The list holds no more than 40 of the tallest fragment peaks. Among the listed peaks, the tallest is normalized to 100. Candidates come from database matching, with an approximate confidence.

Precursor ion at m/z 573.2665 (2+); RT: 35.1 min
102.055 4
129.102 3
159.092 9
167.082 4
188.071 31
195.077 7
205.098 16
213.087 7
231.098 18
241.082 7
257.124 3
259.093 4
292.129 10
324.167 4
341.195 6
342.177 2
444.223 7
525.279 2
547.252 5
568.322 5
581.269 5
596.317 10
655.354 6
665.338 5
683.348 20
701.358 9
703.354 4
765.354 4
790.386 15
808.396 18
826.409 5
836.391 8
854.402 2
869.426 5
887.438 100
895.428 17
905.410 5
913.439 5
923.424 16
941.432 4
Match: EEPSRPSASW, high
PTMs: none; Monoisotopic mass: 1144.5149 Da; Precursor mass error: +3.1 ppm; Cleavages seen: 6 of 9; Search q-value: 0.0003; Protein's organism: Homo sapiens
Fragment annotation: 205.098 [y1]; 292.129 [y2]; 547.252 [y5]; 703.354 [y6]; 790.386 [y7]; 887.438 [y8]; 444.223 [y8(2+)]; 259.093 [b2]; 854.402 [b8]; 941.432 [b9]; 869.426 [y8-18]; 241.082 [b2-18]; 581.269 [b5-18]; 765.354 [b7-18]; 836.391 [b8-18]; 923.424 [b9-18]; 102.055 [a1]; 231.098 [a2]; 826.409 [a8]; 913.439 [a9]; 341.195 [PSR internal]; 525.279 [PSRPS internal]; 596.317 [PSRPSA internal]; 159.092 [imm(W)]

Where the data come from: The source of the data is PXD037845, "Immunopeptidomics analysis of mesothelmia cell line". The sample was sourced from Homo sapiens. Take into account that no protease digestion was applied to these peptides. The instrument was Orbitrap Fusion.